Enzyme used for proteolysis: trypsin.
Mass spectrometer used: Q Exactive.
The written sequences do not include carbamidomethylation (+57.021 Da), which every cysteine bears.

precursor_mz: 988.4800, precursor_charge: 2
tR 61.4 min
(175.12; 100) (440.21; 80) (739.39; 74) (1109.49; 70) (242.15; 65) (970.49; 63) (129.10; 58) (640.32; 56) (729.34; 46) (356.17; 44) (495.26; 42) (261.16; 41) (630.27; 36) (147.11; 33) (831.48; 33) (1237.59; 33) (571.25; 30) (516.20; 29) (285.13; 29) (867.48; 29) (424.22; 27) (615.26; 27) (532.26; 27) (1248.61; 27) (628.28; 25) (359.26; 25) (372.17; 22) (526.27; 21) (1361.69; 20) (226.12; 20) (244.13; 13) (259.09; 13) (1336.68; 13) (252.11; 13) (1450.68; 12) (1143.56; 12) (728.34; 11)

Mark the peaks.
129.10 [y1-H2O] | 147.11 [y1] | 242.15 [b2] | 244.13 [y2-NH3] | 252.11 [HN internal] | 261.16 [y2] | 285.13 [FH internal] | 424.22 [y3] | 495.26 [y4] | 526.27 [b4] | 640.32 [b5] | 739.39 [b6] | 867.48 [b7] | 1109.49 [y9] | 1237.59 [y10] | 1336.68 [y11] | 1450.68 [y12]

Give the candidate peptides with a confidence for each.
LQFHNVKPECLDAYNK [0.90]

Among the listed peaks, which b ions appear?
b2, b4, b5, b6 and b7.

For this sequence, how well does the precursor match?
Error -8.5 ppm vs. calculated m/z 988.4884.

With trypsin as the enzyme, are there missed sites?
None present.

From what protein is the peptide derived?
Glioblastoma amplified sequence (Nipsnap2, Q5RK08), residues 71 to 86.